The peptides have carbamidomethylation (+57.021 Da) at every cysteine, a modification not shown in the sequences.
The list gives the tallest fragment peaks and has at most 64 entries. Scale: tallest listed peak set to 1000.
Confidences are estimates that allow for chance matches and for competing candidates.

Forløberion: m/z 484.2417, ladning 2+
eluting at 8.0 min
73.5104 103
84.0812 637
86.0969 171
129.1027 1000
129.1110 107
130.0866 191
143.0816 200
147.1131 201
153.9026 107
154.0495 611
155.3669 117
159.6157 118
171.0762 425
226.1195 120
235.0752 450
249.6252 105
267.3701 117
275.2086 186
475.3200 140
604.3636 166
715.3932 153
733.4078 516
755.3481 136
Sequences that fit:
1. SM[Oxidation]EESLKK - 99%
PTMs: oxidation on M2 | Cleavages seen: 5 of 7 | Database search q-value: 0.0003 | Protein match: CD151 (MEDL_5690, A0A8S3Q701) | Position in protein: 156-163 | Species: Mytilus edulis | Order taken from the database: S1-M2, S5-L6
Peak identities: 129.1027 [y(1)-H2O], 84.0812 [imm(K-NH3)], 733.4078 [y(6)], 235.0752 [b(2)], 171.0762 [b(2)-CH4SO], 147.1131 [y(1)], 130.0866 [y(1)-NH3], 275.2086 [y(2)], 86.0969 [imm(L/I)], 604.3636 [y(5)], 715.3932 [y(6)-H2O], 475.3200 [y(4)]

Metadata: The sample originates from Mytilus edulis. Experimental condition: material: digestive gland mitochondria; extract: phosphoprotein enrichment; treatment: normoxic control. Enzyme: trypsin. Instrument | Q Exactive.